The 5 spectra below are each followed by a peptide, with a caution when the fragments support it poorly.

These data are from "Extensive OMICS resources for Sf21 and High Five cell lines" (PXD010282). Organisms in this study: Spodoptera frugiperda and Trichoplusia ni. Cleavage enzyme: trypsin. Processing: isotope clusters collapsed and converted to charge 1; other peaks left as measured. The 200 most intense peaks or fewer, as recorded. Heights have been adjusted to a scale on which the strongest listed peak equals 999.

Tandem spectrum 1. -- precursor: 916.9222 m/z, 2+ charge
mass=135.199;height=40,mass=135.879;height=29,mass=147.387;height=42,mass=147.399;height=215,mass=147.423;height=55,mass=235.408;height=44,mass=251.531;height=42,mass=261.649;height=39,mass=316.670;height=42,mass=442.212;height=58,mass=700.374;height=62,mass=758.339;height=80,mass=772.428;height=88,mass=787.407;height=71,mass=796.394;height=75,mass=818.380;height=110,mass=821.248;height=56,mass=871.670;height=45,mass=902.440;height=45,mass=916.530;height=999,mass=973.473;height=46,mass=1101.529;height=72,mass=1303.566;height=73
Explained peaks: 700.37 is y7 | 787.41 is y8 | 902.44 is y9 | 973.47 is y10 | 1101.53 is y11
Candidate: ITNSNSDQADSPVAGNSR - 90%

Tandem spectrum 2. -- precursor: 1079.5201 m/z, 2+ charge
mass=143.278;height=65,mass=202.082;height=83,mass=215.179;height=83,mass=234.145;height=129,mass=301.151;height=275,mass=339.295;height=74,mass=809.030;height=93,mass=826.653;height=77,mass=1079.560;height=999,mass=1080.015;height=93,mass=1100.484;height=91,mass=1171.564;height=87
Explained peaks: 234.15 is y2 | 1171.56 is y10 | 202.08 is b2 | 301.15 is b3
Candidate: NSVVEDSQKAYQDAFEISK - 60%

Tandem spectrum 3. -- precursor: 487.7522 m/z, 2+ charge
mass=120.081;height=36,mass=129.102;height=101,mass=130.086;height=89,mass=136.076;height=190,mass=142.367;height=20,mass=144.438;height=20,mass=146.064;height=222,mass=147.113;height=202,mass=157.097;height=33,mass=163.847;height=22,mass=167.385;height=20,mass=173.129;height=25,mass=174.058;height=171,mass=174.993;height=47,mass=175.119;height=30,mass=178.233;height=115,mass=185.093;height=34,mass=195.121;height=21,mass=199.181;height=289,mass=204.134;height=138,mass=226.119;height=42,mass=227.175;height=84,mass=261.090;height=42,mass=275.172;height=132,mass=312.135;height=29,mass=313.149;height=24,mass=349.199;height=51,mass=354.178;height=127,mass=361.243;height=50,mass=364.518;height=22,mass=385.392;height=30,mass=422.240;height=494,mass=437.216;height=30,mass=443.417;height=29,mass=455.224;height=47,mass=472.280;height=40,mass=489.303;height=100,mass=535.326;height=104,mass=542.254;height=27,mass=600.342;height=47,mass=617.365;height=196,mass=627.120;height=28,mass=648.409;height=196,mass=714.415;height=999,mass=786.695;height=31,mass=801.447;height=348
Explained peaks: 147.11 is y1 | 361.24 is y3 | 617.37 is y5 | 714.42 is y6 | 801.45 is y7 | 174.06 is b1 | 261.09 is b2 | 129.10 is y1-18 | 130.09 is y1-17 | 472.28 is y4-17 | 600.34 is y5-17 | 349.20 is y6-17^2 | 146.06 is a1 | 157.10 is SP-28 internal | 185.09 is SP internal | 226.12 is PQ internal | 313.15 is SPQ internal | 354.18 is PQQ internal | 455.22 is PQQT internal
Candidate: [Acetyl]-MSPQQTIK - 99%

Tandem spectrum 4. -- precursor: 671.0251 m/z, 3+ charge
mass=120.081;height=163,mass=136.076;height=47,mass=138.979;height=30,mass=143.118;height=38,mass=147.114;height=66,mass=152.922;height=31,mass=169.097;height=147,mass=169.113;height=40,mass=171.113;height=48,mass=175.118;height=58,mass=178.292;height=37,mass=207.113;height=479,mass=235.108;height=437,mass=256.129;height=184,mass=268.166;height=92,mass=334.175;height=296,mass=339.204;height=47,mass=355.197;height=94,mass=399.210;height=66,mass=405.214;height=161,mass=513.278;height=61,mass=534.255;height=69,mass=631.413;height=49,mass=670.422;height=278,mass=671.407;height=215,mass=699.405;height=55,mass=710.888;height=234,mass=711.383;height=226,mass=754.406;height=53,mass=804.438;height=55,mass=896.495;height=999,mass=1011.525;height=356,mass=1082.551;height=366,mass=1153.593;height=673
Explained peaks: 175.12 is y1 | 399.21 is y3 | 896.50 is y8 | 1011.53 is y9 | 1082.55 is y10 | 1153.59 is y11 | 710.89 is y14^2 | 754.41 is y15^2 | 235.11 is b2 | 334.18 is b3 | 405.21 is b4 | 207.11 is a2 | 143.12 is VA-28 internal | 169.10 is PA internal | 171.11 is VA internal | 256.13 is SPA internal | 268.17 is PAV internal | 339.20 is PAVA internal | 355.20 is AVSP internal | 120.08 is imm F | 711.38 is y14^2 M+1
Candidate: SFVAVSPAVAADPTSLVHSR - 99%

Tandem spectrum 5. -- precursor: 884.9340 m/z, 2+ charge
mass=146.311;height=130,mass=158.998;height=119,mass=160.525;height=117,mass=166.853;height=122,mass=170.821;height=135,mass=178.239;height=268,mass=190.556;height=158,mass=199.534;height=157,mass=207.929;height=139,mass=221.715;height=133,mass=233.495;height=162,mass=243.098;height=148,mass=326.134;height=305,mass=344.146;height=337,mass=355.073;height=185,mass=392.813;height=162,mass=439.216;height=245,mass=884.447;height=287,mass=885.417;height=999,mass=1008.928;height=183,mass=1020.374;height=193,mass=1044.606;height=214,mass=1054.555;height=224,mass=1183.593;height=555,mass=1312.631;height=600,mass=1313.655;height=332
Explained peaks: 1054.56 is y9 | 1183.59 is y10 | 1312.63 is y11 | 243.10 is b2 | 344.15 is b3 | 326.13 is b3-18 | 439.22 is b4-18
Candidate: [Acetyl]-AETIEETYESAVTRK - 90%